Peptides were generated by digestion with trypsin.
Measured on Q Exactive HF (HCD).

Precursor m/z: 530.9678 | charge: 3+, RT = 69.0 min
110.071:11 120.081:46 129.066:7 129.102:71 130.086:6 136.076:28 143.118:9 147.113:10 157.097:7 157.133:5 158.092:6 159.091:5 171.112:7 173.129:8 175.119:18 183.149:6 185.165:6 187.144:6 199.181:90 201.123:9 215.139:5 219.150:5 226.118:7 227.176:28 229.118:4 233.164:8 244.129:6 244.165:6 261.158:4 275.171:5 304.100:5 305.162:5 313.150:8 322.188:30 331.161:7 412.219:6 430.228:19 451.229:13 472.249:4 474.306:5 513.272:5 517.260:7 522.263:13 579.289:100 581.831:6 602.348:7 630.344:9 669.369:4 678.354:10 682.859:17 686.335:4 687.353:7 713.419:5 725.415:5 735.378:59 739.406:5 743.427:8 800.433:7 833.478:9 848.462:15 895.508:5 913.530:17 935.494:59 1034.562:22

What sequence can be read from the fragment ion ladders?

The precursor appears at m/z 530.9678 with charge 3+; its neutral mass is 1589.882 Da.

Take water plus a proton (19.018) as the start and read the y series from the C-terminus:
y1 175.119: +156.101 = R
y2 322.188: +147.069 = F
y3 451.229: +129.041 = E
y4 522.263: +71.034 = A
y5 579.289: +57.026 = G
y6 678.354: +99.065 = V
y7 735.378: +57.024 = G
y8 848.462: +113.084 = L/I
y9 935.494: +87.032 = S
y10 1034.562: +99.068 = V
How far from the last y ion to MH+? 556.33 = unidentified residues

b ladder, starting at 1.007 for a proton, read from the N-terminus:
b2 227.176: +226.169 = maybe L/I + L/I
b? 743.427: +516.251 = unidentified residues
b? 913.530: +170.103 = a gap that could be A + V, or G + L/I

The complement of y 1034.562 lies 330.16 from b 227.176: unidentified residues

Reading, N- to C-terminus: <226.169><330.16>VSLGVGAEFR (unresolved stretches are given as masses). L is written for L/I.

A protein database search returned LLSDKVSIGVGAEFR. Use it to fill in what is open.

LL accounts for the 226.169 gap (calc. 226.168).
SDK accounts for the 330.16 gap (calc. 330.154).
Its calculated mass is 1589.878 Da, and the precursor gives 1589.882.

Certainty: almost certain, 99%
Ions assigned: 175.119 y1; 322.188 y2; 451.229 y3; 226.118 y3^2; 522.263 y4; 579.289 y5; 678.354 y6; 735.378 y7; 848.462 y8; 935.494 y9; 1034.562 y10; 581.831 y11^2; 682.859 y13^2; 739.406 y14^2; 227.176 b2; 743.427 b7; 913.530 b9; 158.092 y1-17; 305.162 y2-17; 630.344 y12-18^2; 725.415 b7-18; 199.181 a2; 129.066 int GA; 129.102 int GV-28; 143.118 int IG-28; 157.097 int GV; 171.112 int IG; 173.129 int LS-28; 201.123 int LS; 244.129 int DK; 313.150 int SDK-18; 331.161 int SDK; 430.228 int SDKV; 120.081 imm(F)